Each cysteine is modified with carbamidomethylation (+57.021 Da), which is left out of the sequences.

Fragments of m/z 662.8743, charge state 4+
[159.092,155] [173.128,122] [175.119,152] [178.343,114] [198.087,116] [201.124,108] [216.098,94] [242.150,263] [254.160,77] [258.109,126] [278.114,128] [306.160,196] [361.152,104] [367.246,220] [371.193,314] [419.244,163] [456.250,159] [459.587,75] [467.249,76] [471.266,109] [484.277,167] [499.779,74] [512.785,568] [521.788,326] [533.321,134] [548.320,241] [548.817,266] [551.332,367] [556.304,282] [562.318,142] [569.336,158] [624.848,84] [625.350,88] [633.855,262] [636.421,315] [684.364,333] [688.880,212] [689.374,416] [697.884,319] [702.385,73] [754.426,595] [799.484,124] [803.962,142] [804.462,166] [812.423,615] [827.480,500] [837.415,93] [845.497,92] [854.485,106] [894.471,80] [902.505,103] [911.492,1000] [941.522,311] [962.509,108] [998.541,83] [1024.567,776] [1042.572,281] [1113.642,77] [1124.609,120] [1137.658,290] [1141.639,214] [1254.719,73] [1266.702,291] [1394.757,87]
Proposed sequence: RPIPSIYNTVLQELIVQQHLMR
Confidence in the match: 99%
Other contenders: -
Modifications: none
Calculated monoisotopic mass: 2647.4632 Da
Precursor mass error: +1.8 ppm
Intensity explained: 87%
Protein match: Protein THYLAKOID FORMATION 1, chloroplastic (THF1, Q9SKT0)
Location: 80-101
Species: Arabidopsis thaliana
Stretches of unproven order: R1-P2, P4-S5, I6-Y7
Fragment ions:
175.12 → y1
306.16 → y2
419.24 → y3
556.30 → y4
684.36 → y5
812.42 → y6
911.49 → y7
456.25 → y7^2
1024.57 → y8
512.79 → y8^2
1137.66 → y9
569.34 → y9^2
1266.70 → y10
633.86 → y10^2
1394.76 → y11
697.88 → y11^2
754.43 → y12^2
803.96 → y13^2
854.49 → y14^2
254.16 → b2
367.25 → b3
551.33 → b5
827.48 → b7
941.52 → b8
471.27 → b8^2
1042.57 → b9
521.79 → b9^2
1141.64 → b10
1254.72 → b11
894.47 → y7-NH3
624.85 → y10-H2O^2
688.88 → y11-H2O^2
689.37 → y11-NH3^2
902.51 → y15-H2O^2
533.32 → b5-H2O
1124.61 → b10-NH3
562.32 → b10-H2O^2
799.48 → a7
1113.64 → a10
173.13 → int. SI-CO
198.09 → int. NT-H2O
201.12 → int. SI
216.10 → int. NT
242.15 → int. LQ
258.11 → int. QE
278.11 → int. YN
371.19 → int. LQE
484.28 → int. LQEL
625.35 → y10-H2O^2+i
804.46 → y13^2+i

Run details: Taxonomy: Arabidopsis thaliana. Total protein from 11-day-old whole seedlings, chloroform-methanol precipitation, urea lysis, DTT/iodoacetamide, overnight tryptic digestion, C18 desalting; label-free LC-MS/MS on an Orbitrap Fusion Lumos. Proteins were proteolysed with trypsin. Instrument used: Orbitrap Fusion Lumos. Fragmentation used: HCD.